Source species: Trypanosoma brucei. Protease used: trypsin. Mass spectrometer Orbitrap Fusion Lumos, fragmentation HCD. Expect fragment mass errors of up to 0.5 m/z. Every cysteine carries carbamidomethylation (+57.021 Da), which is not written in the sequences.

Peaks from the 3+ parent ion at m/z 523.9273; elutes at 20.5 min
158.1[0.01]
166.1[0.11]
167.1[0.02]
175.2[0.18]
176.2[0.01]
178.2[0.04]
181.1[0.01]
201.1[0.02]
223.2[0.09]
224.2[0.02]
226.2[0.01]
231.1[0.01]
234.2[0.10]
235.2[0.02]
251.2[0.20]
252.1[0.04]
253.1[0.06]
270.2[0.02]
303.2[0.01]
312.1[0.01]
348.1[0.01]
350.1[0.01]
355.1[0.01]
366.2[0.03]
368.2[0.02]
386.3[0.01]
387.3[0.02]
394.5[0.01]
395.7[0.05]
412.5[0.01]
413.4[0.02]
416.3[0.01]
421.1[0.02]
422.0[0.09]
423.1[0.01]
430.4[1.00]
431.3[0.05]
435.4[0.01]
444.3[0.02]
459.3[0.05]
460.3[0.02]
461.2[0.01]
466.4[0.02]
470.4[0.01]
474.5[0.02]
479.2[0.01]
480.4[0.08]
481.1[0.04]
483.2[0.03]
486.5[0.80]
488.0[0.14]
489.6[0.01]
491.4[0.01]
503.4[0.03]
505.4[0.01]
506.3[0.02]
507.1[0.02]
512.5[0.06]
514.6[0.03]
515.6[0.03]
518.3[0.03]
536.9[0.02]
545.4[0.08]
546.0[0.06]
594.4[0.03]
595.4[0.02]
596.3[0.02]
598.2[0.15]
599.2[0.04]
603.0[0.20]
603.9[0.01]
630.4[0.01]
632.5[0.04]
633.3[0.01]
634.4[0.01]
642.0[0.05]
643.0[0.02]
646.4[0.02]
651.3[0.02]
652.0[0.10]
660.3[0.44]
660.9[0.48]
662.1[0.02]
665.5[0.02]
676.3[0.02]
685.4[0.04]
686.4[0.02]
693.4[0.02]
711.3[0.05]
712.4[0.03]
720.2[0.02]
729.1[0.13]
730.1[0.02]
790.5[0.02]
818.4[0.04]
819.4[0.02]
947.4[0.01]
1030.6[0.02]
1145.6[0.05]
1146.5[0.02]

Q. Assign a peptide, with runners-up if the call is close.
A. {"LHDDDDARESLKR": 0.99}

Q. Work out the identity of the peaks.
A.
y1: 175.2
a2: 223.2
b2-NH3: 234.2
b2: 251.2
b3: 366.2
y7 2+: 430.4
y12-H2O 3+: 480.4
y12 3+: 486.5
y8 2+: 488.0
y4: 503.4
y9 2+: 545.4
y10 2+: 603.0
y5: 632.5
y5 isotope: 633.3
y11 2+: 660.3
b6-H2O: 693.4
b6: 711.3
b6 isotope: 712.4
y12 2+: 729.1

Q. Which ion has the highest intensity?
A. Peak m/z 430.4 -> y7 2+: the last 7 residues (ARESLKR), charge 2+.

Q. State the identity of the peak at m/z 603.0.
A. The ion y10 2+ accounts for m/z 603.0: the last 10 residues (DDDARESLKR), charge 2+.